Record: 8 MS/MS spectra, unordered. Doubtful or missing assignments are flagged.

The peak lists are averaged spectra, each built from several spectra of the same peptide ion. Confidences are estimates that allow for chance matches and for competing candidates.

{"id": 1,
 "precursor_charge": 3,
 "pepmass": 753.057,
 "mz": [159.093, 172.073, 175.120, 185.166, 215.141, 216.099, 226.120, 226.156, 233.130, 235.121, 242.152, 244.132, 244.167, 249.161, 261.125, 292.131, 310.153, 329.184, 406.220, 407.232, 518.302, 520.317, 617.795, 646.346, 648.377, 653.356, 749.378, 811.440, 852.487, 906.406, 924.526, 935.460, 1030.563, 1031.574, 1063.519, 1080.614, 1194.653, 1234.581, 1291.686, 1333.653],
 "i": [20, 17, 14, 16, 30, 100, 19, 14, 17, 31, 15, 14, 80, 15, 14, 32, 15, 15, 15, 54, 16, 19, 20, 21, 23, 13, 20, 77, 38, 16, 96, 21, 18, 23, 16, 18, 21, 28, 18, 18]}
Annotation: 244.167 y2, 407.232 y3, 520.317 y4, 648.377 y5, 811.440 y6, 406.220 y6^2, 924.526 y7, 1080.614 y9, 1194.653 y10, 216.099 b2, 329.184 b3, 749.378 b6, 935.460 b7, 1063.519 b8, 1234.581 b10, 617.795 b10^2, 1333.653 b11, 226.156 y2-H2O, 653.356 y11-NH3^2, 172.073 int(NG), 233.130 int(YP-CO), 235.121 int(PH), 242.152 int(QI), 261.125 int(YP), 292.131 int(YQ), 518.302 int(IYQI), 159.093 immonium W
Top hit: TNLPHWWQNGVIYQIYPK (99%)

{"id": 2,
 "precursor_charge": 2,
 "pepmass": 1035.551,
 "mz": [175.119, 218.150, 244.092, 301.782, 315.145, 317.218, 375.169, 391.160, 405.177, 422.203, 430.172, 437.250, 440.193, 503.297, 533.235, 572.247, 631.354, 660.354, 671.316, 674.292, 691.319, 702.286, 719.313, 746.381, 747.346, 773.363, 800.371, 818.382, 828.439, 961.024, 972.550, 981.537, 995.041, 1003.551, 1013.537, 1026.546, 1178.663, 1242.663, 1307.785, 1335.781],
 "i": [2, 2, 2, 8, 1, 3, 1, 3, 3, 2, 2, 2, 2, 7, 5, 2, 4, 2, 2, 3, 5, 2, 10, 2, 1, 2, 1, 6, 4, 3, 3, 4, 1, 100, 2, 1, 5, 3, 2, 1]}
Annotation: 175.119 y1, 1242.663 y13, 375.169 b3, 828.439 b7, 1335.781 b12, 671.316 y8-CH4SO, 1178.663 y13-CH4SO, 1307.785 a12, 1003.551 precursor-CH4SO^2, 1026.546 precursor-H2O^2
Top hit: TLC(cam)PSLRPVVIVGGGGQM(ox)GR (60%)

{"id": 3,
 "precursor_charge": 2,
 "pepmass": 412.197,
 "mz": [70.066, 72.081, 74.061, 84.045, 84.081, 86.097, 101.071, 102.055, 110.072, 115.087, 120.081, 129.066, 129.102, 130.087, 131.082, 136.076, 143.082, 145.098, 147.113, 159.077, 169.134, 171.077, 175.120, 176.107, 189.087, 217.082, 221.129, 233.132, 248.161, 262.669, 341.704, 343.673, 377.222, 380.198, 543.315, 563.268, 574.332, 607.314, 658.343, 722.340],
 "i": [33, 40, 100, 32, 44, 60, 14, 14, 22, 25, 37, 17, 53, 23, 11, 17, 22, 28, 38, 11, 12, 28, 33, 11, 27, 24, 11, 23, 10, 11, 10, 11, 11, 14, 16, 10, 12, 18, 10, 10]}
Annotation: 147.113 y1, 607.314 y5, 722.340 y6, 217.082 b2, 129.102 y1-H2O, 130.087 y1-NH3, 543.315 y5-CH4SO, 658.343 y6-CH4SO, 74.061 a1, 189.087 a2, 380.198 precursor-CH4SO^2, 84.045 immonium E-H2O, 84.081 immonium K-NH3, 86.097 immonium L/I, 102.055 immonium E
Top hit: TDAM(ox)LEK (99%)

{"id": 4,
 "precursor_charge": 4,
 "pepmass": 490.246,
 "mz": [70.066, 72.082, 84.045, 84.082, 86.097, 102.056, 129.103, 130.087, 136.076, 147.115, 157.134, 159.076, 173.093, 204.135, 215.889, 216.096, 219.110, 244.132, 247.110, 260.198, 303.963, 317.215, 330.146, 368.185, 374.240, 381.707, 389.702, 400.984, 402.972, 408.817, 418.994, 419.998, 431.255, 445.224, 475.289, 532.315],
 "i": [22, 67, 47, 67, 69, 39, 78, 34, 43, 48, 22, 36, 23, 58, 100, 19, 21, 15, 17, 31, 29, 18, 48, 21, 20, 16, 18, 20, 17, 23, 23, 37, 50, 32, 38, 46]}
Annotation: 147.115 y1, 260.198 y2, 317.215 y3, 374.240 y4, 475.289 y5, 173.093 b2, 244.132 b3, 129.103 y1-H2O, 130.087 y1-NH3, 216.096 int(TGG), 84.045 immonium E-H2O, 84.082 immonium K-NH3, 86.097 immonium L/I, 102.056 immonium E, 136.076 immonium Y
Top hit: TAAYIGNGDRAETYTGGLK (90%)

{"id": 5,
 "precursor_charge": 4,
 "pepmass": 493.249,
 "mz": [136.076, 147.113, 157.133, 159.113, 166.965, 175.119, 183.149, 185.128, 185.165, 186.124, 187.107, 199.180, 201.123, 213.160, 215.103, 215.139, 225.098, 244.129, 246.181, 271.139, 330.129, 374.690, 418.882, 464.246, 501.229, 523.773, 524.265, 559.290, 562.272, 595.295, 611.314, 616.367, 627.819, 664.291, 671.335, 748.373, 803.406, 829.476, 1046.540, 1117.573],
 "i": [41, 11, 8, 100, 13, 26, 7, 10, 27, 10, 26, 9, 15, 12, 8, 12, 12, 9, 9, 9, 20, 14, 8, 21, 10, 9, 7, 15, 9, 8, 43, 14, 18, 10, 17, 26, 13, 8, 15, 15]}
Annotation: 175.119 y1, 464.246 y4, 611.314 y5, 748.373 y6, 374.690 y6^2, 1046.540 y9, 523.773 y9^2, 1117.573 y10, 559.290 y10^2, 627.819 y11^2, 418.882 y11^3, 671.335 y12^2, 562.272 y15^3, 595.295 y16^3, 187.107 b2, 159.113 a2, 201.123 int(LS), 215.103 int(VD), 225.098 int(SH), 330.129 int(VDD), 524.265 y9^2 iso1
Top hit: SVVDDLSHAGQIHFTSTR (99%)

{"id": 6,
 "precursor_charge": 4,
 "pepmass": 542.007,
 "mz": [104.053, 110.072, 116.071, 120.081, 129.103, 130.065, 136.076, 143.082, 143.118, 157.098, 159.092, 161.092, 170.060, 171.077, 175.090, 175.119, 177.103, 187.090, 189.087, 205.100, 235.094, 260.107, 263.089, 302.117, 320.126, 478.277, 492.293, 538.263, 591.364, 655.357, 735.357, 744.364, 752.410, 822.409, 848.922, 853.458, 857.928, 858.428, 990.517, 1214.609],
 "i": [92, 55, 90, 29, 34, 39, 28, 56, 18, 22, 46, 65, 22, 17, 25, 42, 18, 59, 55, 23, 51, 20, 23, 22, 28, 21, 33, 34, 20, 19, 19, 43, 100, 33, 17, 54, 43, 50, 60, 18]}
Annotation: 175.119 y1, 492.293 y4, 655.357 y5, 752.410 y6, 853.458 y7, 990.517 y8, 1214.609 y10, 744.364 y12^2, 822.409 y14^2, 857.928 y15^2, 189.087 b2, 320.126 b3, 848.922 y15-H2O^2, 171.077 b2-H2O, 302.117 b3-H2O, 161.092 a2, 129.103 int(GV-CO), 157.098 int(GV), 177.103 int(GF-CO), 205.100 int(GF), 235.094 int(MM-CO), 260.107 int(MAG), 263.089 int(MM), 104.053 immonium M, 110.072 immonium H, 120.081 immonium F, 136.076 immonium Y, 159.092 immonium W, 858.428 y15^2 iso1
Top hit: STMMAGVSWSHHTPYGFLR (99%)

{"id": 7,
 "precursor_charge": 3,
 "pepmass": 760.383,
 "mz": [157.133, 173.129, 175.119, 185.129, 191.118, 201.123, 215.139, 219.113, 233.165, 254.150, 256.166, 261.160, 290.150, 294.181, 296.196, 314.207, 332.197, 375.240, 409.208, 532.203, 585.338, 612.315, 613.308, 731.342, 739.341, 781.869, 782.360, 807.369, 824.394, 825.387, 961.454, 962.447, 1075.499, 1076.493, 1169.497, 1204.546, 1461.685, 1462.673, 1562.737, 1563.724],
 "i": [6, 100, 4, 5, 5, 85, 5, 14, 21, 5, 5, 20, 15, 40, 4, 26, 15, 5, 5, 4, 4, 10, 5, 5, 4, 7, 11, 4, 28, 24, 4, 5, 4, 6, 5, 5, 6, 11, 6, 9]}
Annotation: 294.181 y2, 409.208 y3, 613.308 y5, 825.387 y7, 962.447 y8, 1076.493 y9, 1462.673 y13, 1563.724 y14, 782.360 y14^2, 201.123 b2, 314.207 b3, 807.369 y7-H2O, 296.196 b3-H2O, 585.338 b6-H2O, 173.129 a2, 157.133 int(AL-CO), 185.129 int(AL), 191.118 int(FA-CO), 215.139 int(LT), 219.113 int(FA), 233.165 int(LF-CO), 256.166 int(AAL), 261.160 int(LF), 290.150 int(FAA), 332.197 int(LFA), 532.203 int(PDGFN(deam))
Top hit: TVLFAALTGSLENHPDGFN(deam)FK (95%) or TVLFAALTGSLEN(deam)HPDGFNFK (5%)
The peaks do not settle the modification site.

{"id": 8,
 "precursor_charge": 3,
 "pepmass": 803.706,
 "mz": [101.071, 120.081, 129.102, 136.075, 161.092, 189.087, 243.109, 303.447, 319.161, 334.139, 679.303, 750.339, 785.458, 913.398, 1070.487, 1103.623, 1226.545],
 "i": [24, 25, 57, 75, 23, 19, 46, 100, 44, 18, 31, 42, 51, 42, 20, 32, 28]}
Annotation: 319.161 y3, 679.303 y6, 750.339 y7, 913.398 y8, 1226.545 y11, 189.087 b2, 1070.487 b9, 334.139 b3-H2O, 161.092 a2, 243.109 int(NQ), 101.071 immonium Q, 120.081 immonium F, 136.075 immonium Y
Top hit: TSYSEFLNQLANQYASC(cam)LKGD (90%)

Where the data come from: The sample was sourced from Escherichia coli. Note that fragmentation was by HCD.